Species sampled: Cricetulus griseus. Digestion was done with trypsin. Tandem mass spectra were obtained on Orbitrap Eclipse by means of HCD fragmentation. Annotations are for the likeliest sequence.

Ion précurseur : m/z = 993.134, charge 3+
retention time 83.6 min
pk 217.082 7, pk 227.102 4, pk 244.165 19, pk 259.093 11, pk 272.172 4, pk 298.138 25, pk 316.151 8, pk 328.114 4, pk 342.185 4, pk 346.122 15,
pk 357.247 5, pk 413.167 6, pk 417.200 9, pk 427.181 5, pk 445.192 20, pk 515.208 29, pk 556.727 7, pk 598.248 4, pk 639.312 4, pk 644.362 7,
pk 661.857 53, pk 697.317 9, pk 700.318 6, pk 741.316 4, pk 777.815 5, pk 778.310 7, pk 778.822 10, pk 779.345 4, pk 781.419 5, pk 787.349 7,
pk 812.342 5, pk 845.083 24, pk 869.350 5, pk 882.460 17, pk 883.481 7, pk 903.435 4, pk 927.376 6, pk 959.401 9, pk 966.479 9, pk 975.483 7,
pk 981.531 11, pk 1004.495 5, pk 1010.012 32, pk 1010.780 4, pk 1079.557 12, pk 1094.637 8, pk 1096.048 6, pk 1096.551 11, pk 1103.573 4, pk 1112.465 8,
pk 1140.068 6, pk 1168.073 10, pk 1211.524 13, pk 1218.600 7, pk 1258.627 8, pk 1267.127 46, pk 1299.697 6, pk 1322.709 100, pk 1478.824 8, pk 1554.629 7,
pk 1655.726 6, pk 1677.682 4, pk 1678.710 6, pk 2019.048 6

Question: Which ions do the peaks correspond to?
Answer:
- 244.165: y2
- 357.247: y3
- 644.362: y6
- 781.419: y7
- 882.460: y8
- 981.531: y9
- 1094.637: y10
- 1322.709: y12
- 661.857: y12++
- 1478.824: y14
- 2019.048: y19
- 1010.012: y19++
- 1096.048: y21++
- 1168.073: y23++
- 1218.600: y24++
- 1267.127: y25++
- 316.151: b3
- 445.192: b4
- 700.318: b7
- 787.349: b8
- 959.401: b10
- 1655.726: b17
- 1258.627: y25-NH3++
- 298.138: b3-H2O
- 427.181: b4-H2O
- 417.200: a4
- 217.082: internal SE
- 227.102: internal EP
- 259.093: internal EE
- 342.185: internal PML
- 413.167: internal DPEA
- 515.208: internal PTGSGD
- 598.248: internal PEADQG
- 1096.551: y21++ 13C

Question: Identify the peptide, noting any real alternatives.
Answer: {"VSEEPTGSGDPEADQGVPMLVTHGTELPK": "99%"}

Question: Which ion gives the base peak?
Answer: It is y12 at m/z 1322.709: the last 12 residues (PMLVTHGTELPK), charge 1+.